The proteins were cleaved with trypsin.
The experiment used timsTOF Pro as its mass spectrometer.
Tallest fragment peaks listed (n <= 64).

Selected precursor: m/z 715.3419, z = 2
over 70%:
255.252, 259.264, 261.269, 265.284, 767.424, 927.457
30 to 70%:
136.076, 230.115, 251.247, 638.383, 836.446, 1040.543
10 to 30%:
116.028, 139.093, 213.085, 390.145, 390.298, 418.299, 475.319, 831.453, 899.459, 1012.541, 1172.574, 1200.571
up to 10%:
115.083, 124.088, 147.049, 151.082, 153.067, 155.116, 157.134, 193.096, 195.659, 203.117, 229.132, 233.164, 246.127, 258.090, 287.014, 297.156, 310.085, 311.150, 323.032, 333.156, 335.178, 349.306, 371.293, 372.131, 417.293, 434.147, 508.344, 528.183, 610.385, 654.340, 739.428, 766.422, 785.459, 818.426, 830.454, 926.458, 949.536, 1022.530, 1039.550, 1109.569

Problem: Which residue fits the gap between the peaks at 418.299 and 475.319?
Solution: It works out to 57.020, which fits glycine (G) (residue mass 57.021).

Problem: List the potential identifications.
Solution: (tmtpro)-IGYEC(cam)LC(cam)PN
Confidence: secure, 99%

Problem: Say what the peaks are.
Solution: 136.076: Imm-Y, 213.085: y2-NH3, 230.115: y2, 258.090: internal-C(cam)P, 372.131: y3-H2O, 390.145: y3, 418.299: b1, 475.319: b2, 610.385: a3, 638.383: b3, 739.428: a4, 767.424: b4, 899.459: a5, 927.457: b5, 1012.541: a6, 1022.530: b6-H2O, 1040.543: b6, 1172.574: a7, 1200.571: b7

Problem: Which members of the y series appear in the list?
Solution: y2 and y3.